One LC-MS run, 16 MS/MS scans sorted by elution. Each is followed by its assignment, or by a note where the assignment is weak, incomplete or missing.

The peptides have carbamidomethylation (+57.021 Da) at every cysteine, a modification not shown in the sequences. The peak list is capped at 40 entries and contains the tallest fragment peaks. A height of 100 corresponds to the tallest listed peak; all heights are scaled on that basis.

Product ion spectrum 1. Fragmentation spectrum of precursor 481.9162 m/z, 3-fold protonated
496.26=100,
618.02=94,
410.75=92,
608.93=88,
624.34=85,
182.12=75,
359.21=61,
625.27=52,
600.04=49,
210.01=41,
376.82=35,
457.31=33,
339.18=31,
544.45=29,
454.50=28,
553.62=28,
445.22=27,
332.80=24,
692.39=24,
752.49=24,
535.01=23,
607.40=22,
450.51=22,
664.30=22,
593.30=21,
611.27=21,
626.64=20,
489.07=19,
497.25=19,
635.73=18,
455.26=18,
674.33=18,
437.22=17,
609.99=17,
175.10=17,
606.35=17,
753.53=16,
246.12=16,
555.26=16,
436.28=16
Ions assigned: none
ID: no peptide assigned

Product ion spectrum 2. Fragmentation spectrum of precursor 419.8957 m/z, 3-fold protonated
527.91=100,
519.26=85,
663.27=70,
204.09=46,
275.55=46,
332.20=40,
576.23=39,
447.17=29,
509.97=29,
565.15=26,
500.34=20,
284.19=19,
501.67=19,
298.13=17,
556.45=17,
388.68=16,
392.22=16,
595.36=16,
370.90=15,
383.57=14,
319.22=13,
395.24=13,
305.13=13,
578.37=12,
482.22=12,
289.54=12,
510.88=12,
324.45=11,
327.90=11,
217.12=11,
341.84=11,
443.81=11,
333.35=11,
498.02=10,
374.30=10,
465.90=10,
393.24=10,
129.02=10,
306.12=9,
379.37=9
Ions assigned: y2 +GK 204.09; y3 +N(deam) 319.22; y4 +Q 447.17; y5 +E 576.23; y6 +S 663.27; y6 2+ 332.20; y7 2+ +L 388.68; y9 2+ +PG 465.90; y10 2+ +A 501.67; b5 482.22; b6 +L 595.36; b6 2+ 298.13; b7 2+ +S 341.84; b10 2+ +EQN(deam) 527.91; y1-H2O or b2 2+ 129.02; b10-H2O 2+ or b10-NH3 2+ 519.26; b11 2+ or y11-H2O 2+ 556.45
ID: KKAPGLSEQN(deam)GK (99%)
Modifications: deamidation on N10; Cleavages seen: 8 of 11; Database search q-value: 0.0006; Residues whose order the peaks leave open: P4-G5, G11-K12

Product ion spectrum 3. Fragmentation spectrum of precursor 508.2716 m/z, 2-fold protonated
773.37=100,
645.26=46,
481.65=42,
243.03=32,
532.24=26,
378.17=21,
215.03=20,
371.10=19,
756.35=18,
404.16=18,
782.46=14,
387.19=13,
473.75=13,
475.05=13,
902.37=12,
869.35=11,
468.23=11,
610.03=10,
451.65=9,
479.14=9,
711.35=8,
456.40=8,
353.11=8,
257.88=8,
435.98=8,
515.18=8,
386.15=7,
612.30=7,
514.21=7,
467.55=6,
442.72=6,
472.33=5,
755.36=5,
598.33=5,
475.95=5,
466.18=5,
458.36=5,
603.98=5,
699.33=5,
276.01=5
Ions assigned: y2 +EK 276.01; y3 +Q 404.16; y4 +Q 532.24; y5 +L 645.26; y6 +Q 773.37; y7 +E 902.37; y7 2+ 451.65; b2 +IE 243.03; b3 +Q 371.10; b5 +LQ 612.30; b7 +QE 869.35; y3-H2O 386.15; y4-H2O 514.21; y4-NH3 515.18; y6-H2O 755.36; y6-NH3 756.35; y6-H2O 2+ 378.17; y7-H2O 2+ 442.72; b3-H2O 353.11; b4-H2O 466.18; a2 215.03; y6 2+ or y3-NH3 387.19
ID: IEQLQQEK (99%)
Modifications: none; Cleavages seen: 7 of 7; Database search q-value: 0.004; Residues whose order the peaks leave open: none

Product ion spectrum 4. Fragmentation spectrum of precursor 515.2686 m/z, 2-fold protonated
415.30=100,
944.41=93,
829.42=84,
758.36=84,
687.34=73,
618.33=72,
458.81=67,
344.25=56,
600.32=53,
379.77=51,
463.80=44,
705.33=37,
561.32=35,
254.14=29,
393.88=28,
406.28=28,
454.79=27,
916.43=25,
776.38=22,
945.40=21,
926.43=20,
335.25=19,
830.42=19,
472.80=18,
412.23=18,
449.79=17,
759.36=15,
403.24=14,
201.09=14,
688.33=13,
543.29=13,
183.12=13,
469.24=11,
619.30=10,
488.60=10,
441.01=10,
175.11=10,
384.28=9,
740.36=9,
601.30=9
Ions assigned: none
ID: unknown

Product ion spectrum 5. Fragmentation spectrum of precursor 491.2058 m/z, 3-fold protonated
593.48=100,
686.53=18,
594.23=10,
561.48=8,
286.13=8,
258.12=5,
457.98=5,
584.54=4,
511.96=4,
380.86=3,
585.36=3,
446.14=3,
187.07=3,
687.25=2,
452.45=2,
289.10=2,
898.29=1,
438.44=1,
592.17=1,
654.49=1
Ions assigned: y2 +NR 289.10; y9 2+ 593.48; y10 2+ +W 686.53; b2 +VW 286.13; a2 258.12
ID: VWYM(ox)DGYHN(deam)NR (85%)
Modifications: oxidation on M4 and deamidation on N9; Cleavages seen: 3 of 10; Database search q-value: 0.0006; Residues whose order the peaks leave open: Y3-N9, N10-R11

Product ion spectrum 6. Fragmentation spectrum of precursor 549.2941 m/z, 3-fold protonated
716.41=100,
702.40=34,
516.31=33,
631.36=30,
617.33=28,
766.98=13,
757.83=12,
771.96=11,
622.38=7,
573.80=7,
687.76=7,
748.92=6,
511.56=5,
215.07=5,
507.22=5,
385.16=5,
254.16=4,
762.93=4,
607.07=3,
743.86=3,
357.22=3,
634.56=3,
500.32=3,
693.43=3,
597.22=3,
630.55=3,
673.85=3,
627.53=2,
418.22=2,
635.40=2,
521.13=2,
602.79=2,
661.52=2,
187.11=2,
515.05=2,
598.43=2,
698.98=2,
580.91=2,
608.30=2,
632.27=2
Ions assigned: y5 507.22; y8 2+ +TVK 418.22; y10 2+ +PV 516.31; y11 2+ +D 573.80; y12 2+ +S(fo) 631.36; y13 2+ +I 687.76; y14 2+ +G 716.41; y15 2+ +T 766.98; b2 +LT 215.07; b4 +GI 385.16; b5 +S(fo) 500.32; y6-H2O 617.33; y15-H2O 2+ 757.83; b6-H2O 597.22
ID: LTGIS(fo)DPVTVKTSGSR (90%)
Modifications: formylation on S5; Cleavages seen: 8 of 15; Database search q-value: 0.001; Residues whose order the peaks leave open: P7-V8, T9-K11, T12-R16

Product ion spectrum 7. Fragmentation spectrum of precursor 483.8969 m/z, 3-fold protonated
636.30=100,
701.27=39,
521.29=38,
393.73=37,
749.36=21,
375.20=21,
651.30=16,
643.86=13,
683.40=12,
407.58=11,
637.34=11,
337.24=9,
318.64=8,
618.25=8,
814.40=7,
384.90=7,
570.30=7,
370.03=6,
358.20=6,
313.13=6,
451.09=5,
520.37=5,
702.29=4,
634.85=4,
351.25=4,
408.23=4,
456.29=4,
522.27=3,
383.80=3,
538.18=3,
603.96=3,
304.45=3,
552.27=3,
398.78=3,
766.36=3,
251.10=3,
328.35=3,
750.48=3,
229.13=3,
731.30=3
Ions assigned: y3 +NPK 358.20; y4 +Y 521.29; y5 +D 636.30; y5 2+ 318.64; y6 +L 749.36; y6 2+ 375.20; y11 2+ 643.86; b2 +YS 251.10; b5 +HIS(-h2o) 570.30; b6 +M 701.27; b6 2+ 351.25; b7 +L 814.40; b7 2+ 407.58; b10 2+ +DYN 603.96; y5-H2O 618.25; b5-H2O 552.27; y4 isotope 522.27; y5 isotope 637.34; b6 isotope 702.29; y6 isotope 750.48
ID: YSHIS(-h2o)MLDYNPK (60%); YS(-h2o)HISMLDYNPK (25%)
The site of the modification is ambiguous.

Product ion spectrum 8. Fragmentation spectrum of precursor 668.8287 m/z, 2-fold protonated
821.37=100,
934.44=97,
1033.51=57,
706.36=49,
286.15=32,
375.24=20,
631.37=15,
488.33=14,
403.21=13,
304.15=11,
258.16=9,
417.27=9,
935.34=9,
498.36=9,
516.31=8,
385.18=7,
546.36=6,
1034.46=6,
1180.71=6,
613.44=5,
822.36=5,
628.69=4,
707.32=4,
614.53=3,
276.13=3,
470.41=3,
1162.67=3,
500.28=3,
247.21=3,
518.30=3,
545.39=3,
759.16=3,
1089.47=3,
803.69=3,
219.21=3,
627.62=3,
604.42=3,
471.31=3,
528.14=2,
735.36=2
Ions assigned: y3 +IER 417.27; y4 +E 546.36; y5 +C 706.36; y6 +D 821.37; y7 +I 934.44; y8 +V 1033.51; y9 +F 1180.71; b3 +(fo)-KFV 403.21; b4 +I 516.31; b5 +D 631.37; b2-H2O 286.15; b3-H2O 385.18; b4-H2O 498.36; b5-H2O 613.44; a2 276.13; a3 375.24; a4 488.33; y2 or b2 304.15; y5 isotope 707.32; y6 isotope 822.36; y7 isotope 935.34; y8 isotope 1034.46
ID: (fo)-KFVIDCEIER (50%); K(fo)FVIDCEIER (35%)
The site of the modification is ambiguous.

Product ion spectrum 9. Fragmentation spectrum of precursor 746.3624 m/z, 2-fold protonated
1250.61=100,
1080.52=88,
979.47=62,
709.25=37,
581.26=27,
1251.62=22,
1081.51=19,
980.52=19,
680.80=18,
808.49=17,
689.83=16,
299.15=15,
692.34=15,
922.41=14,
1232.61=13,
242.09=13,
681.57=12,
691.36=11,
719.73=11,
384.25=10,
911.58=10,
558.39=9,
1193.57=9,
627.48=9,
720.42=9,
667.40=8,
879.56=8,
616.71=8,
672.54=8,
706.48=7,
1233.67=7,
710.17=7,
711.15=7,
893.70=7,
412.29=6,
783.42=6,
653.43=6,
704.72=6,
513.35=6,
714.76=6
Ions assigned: y4 581.26; y5 +Q 709.25; y6 +V 808.49; y7 +N 922.41; y8 +G 979.47; y9 +T 1080.52; y10 +L 1193.57; y11 +G 1250.61; y12 2+ +Q 689.83; b2 +IQ 242.09; b3 +G 299.15; b4 +L 412.29; b5 +T 513.35; b8 +GNV 783.42; b9 +Q 911.58; y5-H2O 691.36; y5-NH3 692.34; y11-H2O 1232.61; y12-H2O 2+ 680.80; b7-NH3 667.40; b9-H2O 893.70; a4 384.25; y5 isotope 710.17; y8 isotope 980.52; y9 isotope 1081.51; y11 isotope 1251.62
ID: IQGLTGNVQFDHY (99%)
Modifications: none; Cleavages seen: 9 of 12; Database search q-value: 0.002; Residues whose order the peaks leave open: F10-Y13

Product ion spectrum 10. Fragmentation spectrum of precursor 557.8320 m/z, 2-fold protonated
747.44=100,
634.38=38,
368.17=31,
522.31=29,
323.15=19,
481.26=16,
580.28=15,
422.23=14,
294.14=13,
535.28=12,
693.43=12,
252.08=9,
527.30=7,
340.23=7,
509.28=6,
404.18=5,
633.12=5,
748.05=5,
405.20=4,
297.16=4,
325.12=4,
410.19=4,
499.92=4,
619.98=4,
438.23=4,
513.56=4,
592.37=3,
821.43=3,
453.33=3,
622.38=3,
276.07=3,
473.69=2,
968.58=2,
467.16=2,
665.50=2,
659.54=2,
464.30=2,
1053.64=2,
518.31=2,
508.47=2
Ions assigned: y2 +FK 294.14; y3 +Q 422.23; y4 +L 535.28; y5 +V 634.38; y6 +L 747.44; y7 2+ +K 438.23; y8 2+ +A 473.69; y9 2+ +D(-h2o) 522.31; b4 368.17; b5 +L 481.26; b6 +V 580.28; b7 +L 693.43; b8 +Q 821.43; b9 +F 968.58; y2-H2O 276.07; y3-H2O 404.18; y4-NH3 518.31; b5-NH3 464.30; a4 340.23; a5 453.33; a7 665.50
ID: AD(-h2o)AKLVLQFK (90%)
Modifications: dehydration on D2; Cleavages seen: 9 of 9; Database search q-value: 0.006; Residues whose order the peaks leave open: none

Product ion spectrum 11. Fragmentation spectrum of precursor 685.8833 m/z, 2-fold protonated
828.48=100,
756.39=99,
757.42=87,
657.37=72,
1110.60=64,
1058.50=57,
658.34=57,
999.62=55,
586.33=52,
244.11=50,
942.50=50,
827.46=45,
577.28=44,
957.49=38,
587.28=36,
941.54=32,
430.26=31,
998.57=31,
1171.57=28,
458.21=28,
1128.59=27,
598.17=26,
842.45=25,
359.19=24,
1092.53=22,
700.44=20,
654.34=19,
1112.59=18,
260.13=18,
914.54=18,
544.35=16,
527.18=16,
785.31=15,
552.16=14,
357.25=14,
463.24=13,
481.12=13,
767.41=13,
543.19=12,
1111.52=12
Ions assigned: y3 +VLK 359.19; y4 +A 430.26; y6 +NL 657.37; y7 +V 756.39; y8 +A 827.46; y9 +N 941.54; y10 +G 998.57; b6 544.35; b9 +AVN 828.48; b6-NH3 527.18; b7-NH3 598.17; y2 or b3 260.13
ID: GS(fo)SLGNAVNLAVLK (40%); GSS(fo)LGNAVNLAVLK (35%)
The site of the modification is ambiguous.

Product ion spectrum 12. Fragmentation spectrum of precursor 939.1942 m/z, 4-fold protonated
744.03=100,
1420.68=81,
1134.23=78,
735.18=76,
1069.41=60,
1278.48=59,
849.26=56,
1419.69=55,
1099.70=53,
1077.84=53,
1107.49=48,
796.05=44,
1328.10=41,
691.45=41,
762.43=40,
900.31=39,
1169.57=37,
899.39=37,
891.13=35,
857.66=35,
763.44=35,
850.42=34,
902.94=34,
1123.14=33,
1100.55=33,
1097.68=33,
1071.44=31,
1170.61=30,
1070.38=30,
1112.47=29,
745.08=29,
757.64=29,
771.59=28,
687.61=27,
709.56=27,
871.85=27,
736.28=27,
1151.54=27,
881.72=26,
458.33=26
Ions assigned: y6 691.45; y7 +A 762.43; y8 +S 849.26; y10 +YS 1099.70; y20 2+ 1134.23; b15 2+ 687.61; b16 2+ +L 744.03; b19 2+ +PTN 900.31; b22 2+ +PEE 1077.84; b25 2+ +SWQ 1278.48; b26 2+ +V 1328.10; y8 isotope 850.42; y10 isotope 1100.55
ID: LSAASGGTLDRSTGVLPTNPEESWQVYSSAQDSEGR picked at isotope +1 (80%); LSAASGGTLDRSTGVLPTN(deam)PEESWQVYSSAQDSEGR (5%)
Deamidation and a 13C precursor both add about 1 Da.

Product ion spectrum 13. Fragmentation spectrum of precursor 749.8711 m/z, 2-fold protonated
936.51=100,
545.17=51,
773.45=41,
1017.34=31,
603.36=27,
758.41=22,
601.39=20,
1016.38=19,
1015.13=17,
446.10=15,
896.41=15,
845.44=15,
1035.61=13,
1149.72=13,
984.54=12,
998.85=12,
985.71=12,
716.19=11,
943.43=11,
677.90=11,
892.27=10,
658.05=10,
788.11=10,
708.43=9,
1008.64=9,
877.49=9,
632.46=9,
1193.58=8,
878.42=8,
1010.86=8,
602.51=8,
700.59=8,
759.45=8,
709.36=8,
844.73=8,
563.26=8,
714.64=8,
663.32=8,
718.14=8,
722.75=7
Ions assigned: y5 603.36; y7 +GI 773.45; y8 +Y 936.51; y9 +V 1035.61; y10 +N 1149.72; b5 563.26; b8 +YGI 896.41; b4-H2O 446.10; b5-H2O 545.17
ID: EGYNVYGIES(fo)VKI (80%)

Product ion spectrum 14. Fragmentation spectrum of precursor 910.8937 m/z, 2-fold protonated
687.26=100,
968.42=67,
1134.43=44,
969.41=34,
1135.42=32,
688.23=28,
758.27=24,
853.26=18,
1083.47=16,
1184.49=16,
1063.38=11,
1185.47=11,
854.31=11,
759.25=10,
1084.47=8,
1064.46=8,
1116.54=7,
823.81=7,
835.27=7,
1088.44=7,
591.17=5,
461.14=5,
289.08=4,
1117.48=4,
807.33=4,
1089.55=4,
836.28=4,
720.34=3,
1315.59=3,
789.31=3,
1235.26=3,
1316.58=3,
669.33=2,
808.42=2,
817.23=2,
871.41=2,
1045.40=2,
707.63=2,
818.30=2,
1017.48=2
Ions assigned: y2 +NR 289.08; y4 +GD 461.14; y6 +PE 687.26; y7 +A 758.27; y8 +L 871.41; y9 +P 968.42; y10 +D 1083.47; y11 +T 1184.49; y12 +M 1315.59; b7 853.26; b9 +PL 1063.38; b10 +A 1134.43; y6-H2O 669.33; b6-H2O 720.34; b7-H2O 835.27; b9-H2O 1045.40; b10-H2O 1116.54; y6 isotope 688.23; y7 isotope 759.25; y9 isotope 969.41; b9 isotope 1064.46; y10 isotope 1084.47; b10-H2O isotope 1117.48; b10 isotope 1135.42; y11 isotope 1185.47; y12 isotope 1316.58
ID: FGS(fo)WMTDPLAPEGDNR (60%); (fo)-FGSWMTDPLAPEGDNR (25%)
The site of the modification is ambiguous.

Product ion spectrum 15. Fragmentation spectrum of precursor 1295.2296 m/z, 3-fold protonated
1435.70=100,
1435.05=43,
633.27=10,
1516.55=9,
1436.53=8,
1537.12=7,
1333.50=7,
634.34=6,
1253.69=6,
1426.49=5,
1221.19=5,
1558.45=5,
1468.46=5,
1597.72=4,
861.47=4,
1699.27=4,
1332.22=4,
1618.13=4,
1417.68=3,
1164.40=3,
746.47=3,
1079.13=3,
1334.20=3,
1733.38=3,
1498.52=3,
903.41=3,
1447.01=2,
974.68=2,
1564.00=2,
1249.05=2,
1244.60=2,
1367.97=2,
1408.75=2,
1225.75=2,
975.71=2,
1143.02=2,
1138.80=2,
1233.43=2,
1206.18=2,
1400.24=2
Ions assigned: y25 2+ 1435.05; y26 2+ +Y 1516.55; b7-NH3 746.47
ID: QGYRSNGSYVDGWFGGECGSGNPYYLLCGSCREK picked at isotope +3 (55%)

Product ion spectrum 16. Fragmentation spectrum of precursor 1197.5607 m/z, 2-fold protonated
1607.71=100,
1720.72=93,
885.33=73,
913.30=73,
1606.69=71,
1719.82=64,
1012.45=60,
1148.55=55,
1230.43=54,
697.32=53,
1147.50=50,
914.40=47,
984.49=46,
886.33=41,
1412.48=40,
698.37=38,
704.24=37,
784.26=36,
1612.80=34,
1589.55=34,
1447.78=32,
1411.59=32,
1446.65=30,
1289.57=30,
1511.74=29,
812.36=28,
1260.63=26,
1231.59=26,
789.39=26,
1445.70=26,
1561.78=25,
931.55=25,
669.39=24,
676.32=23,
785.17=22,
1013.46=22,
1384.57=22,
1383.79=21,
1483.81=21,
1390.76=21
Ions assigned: y7 669.39; y14 1445.70; b7 676.32; b8 +I 789.39; b13 1411.59; b9-H2O 931.55
ID: SAGEAFIICGT(fo)LYVTNGYSGGTK (30%)

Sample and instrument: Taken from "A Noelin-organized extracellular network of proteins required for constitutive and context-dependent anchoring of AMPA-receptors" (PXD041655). Species in the dataset: Mus musculus and Rattus norvegicus. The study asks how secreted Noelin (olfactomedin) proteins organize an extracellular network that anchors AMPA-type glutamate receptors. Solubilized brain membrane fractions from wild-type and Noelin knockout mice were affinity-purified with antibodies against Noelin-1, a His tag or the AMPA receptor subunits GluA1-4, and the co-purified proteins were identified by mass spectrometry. Sample conditions: method: Orbitrap Elite, nanoLC-MS/MS, CID top-10, positive; genotype: wild type; treatment: affinity purification with anti-His-tag antibody. The digest was prepared with trypsin. The peptide ions were fragmented by CID. Fragment masses are of low resolution, good to about 0.5 m/z.